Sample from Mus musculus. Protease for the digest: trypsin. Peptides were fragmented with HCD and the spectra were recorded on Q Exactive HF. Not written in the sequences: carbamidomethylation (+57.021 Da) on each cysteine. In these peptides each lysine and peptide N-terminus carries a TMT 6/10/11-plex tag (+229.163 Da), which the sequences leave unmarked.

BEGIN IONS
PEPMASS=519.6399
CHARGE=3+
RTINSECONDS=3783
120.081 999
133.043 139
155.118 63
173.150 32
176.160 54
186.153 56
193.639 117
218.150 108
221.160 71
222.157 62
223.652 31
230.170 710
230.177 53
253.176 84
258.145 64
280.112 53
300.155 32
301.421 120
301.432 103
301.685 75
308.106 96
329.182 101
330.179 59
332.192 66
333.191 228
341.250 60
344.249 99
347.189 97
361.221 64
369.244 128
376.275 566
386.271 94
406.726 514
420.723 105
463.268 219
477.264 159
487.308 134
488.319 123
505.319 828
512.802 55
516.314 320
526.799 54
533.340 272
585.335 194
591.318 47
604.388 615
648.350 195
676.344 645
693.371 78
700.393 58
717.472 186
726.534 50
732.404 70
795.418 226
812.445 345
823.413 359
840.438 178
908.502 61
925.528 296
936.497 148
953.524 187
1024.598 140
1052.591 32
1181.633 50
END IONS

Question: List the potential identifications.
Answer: RFCFLVEK, probability 99%

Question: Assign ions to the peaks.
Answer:
- 120.081: imm(F)
- 133.043: imm(C(cam))
- 193.639: b1++
- 230.170: cleaved tag
- 280.112: int(FC-CO)
- 308.106: int(FC)
- 347.189: b3++
- 376.275: y1
- 386.271: b1
- 420.723: b4++
- 477.264: b5++
- 487.308: y2-H2O
- 505.319: y2
- 516.314: b2-NH3
- 526.799: b6++
- 533.340: b2
- 591.318: b7++
- 604.388: y3
- 676.344: b3-NH3
- 693.371: b3
- 717.472: y4
- 812.445: a4
- 823.413: b4-NH3
- 840.438: b4
- 925.528: a5
- 936.497: b5-NH3
- 953.524: b5
- 1024.598: a6
- 1052.591: b6
- 1181.633: b7

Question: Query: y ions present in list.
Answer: y1, y2, y3 and y4.

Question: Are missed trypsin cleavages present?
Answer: 1 left uncut: after R1.